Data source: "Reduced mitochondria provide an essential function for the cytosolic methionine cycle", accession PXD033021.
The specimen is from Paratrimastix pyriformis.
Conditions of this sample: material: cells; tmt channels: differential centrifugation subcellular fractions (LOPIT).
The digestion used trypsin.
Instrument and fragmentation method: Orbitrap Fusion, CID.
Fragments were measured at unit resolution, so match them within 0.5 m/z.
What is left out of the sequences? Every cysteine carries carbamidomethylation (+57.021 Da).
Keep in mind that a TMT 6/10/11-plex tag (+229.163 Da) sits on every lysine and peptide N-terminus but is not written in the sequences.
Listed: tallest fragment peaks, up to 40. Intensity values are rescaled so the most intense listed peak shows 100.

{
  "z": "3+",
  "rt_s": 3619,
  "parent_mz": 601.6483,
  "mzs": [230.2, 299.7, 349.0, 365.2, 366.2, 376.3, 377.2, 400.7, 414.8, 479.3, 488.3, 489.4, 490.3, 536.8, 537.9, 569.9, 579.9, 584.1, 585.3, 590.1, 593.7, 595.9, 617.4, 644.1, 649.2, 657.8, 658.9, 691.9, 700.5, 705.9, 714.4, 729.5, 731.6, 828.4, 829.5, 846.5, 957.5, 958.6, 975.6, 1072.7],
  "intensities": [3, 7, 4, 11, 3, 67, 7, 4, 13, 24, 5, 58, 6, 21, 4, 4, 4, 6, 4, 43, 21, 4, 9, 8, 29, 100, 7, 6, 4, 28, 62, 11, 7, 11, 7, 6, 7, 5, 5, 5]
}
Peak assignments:
657.8 → b9 2+
376.3 → y1
714.4 → b10 2+
489.4 → y2
649.2 → b9-H2O 2+ or b9-NH3 2+
479.3 → b6 2+ or y6-H2O 2+
536.8 → b7 2+
593.7 → b8 2+
414.8 → b5 2+ or y5-H2O 2+
365.2 → b4 2+
828.4 → b5
729.5 → b4
617.4 → y3
957.5 → b6
377.2 → y1 13C
731.6 → y4
299.7 → b3 2+
846.5 → y5
490.3 → y2 13C
975.6 → y6
488.3 → y6 2+
Peptide: HCAMVEDNQLK
Match confidence: high, 99%
Precursor mass error: +0.6 ppm; Share of listed intensity explained: 76%; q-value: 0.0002; Protein: Coatomer subunit beta (PAPYR_2611, A0ABQ8US33); Position in protein: 50-60; Organism: Paratrimastix pyriformis; Observed mass: 1801.923 Da